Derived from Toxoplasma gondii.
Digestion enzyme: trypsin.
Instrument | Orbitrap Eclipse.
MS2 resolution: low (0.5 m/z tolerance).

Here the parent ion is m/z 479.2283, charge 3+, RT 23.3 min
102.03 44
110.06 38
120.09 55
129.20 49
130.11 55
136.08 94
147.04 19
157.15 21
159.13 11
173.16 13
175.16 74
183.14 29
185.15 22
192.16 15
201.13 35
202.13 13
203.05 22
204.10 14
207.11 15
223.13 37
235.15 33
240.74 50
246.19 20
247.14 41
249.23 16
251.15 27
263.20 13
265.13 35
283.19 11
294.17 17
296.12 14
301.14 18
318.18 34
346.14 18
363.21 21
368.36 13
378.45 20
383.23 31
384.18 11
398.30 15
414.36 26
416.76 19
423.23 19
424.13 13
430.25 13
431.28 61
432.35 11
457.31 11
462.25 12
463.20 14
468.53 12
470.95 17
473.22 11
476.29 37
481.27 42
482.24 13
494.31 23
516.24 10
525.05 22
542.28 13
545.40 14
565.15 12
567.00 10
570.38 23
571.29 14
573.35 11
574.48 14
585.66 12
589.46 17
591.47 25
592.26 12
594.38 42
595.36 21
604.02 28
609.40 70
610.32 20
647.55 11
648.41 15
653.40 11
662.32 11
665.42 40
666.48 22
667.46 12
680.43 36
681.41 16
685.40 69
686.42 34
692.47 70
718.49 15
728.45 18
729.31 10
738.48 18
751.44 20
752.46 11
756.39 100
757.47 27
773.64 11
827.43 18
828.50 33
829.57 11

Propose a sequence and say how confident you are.
HLGDFDAAEPHAR
Certainty: 99%
Alternative assignments: none in contention

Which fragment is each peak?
{"175.16": "y1", "246.19": "y2", "383.23": "y3", "240.74": "y4(2+)", "609.40": "y5", "680.43": "y6", "751.44": "y7", "251.15": "b2", "423.23": "b4", "570.38": "b5", "685.40": "b6", "756.39": "b7", "827.43": "b8", "414.36": "b8(2+)", "157.15": "y1-18", "223.13": "a2", "110.06": "H immonium", "120.09": "F immonium", "384.18": "y3 isotope", "610.32": "y5 isotope", "681.41": "y6 isotope", "686.42": "b6 isotope", "752.46": "y7 isotope", "757.47": "b7 isotope"}

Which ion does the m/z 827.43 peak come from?
The signal at m/z 827.43 is annotated b8: the first 8 residues (HLGDFDAA), charge 1+.